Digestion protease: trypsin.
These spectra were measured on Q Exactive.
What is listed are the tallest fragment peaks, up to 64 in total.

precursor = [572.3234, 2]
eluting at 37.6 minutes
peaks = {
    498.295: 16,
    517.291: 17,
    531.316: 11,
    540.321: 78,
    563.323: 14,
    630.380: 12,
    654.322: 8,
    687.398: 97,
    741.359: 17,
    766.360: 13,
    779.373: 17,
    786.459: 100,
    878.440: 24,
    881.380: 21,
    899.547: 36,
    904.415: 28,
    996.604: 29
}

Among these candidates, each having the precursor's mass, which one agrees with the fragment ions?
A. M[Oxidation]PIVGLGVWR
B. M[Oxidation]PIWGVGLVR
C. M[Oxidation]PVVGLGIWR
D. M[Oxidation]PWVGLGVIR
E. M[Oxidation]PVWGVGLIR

A, which is M[Oxidation]PIVGLGVWR. The matched b and y ions number 6 for A, 3 for B, 2 for C, 2 for D and 2 for E.

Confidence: very strong
Fragment ions: 517.291 -> y4, 630.380 -> y5, 687.398 -> y6, 786.459 -> y7, 899.547 -> y8, 996.604 -> y9, 540.321 -> parent-64^2, 563.323 -> parent-18^2